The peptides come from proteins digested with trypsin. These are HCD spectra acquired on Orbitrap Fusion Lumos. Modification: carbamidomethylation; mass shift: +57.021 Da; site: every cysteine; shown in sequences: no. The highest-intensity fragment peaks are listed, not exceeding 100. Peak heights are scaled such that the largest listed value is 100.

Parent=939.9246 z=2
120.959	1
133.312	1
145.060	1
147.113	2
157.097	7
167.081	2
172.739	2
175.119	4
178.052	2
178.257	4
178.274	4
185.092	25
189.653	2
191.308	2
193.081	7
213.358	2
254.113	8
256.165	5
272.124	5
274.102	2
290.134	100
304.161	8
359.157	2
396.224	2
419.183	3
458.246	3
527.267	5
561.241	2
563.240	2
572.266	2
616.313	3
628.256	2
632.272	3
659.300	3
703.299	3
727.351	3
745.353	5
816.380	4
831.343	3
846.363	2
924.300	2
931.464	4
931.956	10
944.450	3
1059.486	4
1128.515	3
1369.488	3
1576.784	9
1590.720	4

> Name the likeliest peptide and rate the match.
1) IAAMASAEAQDSAVSGEPSS (99%)

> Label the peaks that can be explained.
193.081 y2, 290.134 y3, 419.183 y4, 256.165 b3, 458.246 b5, 616.313 b7, 745.353 b8, 944.450 b10, 1059.486 b11, 272.124 y3-H2O, 527.267 b6-H2O, 727.351 b8-H2O, 145.060 SG internal, 157.097 PS-CO internal, 167.081 PS-H2O internal, 185.092 PS internal, 274.102 DSA internal, 359.157 ASAE internal

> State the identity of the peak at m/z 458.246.
The ion observed at m/z 458.246 is b5. It represents the first 5 residues (IAAMA), charge 1+.

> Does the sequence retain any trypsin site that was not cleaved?
No site was missed.

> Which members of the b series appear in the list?
b3, b5, b7, b8, b10 and b11.

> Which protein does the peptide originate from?
Large ribosomal subunit protein mL64 (Gadd45gip1, Q9CR59), residues 203 to 222.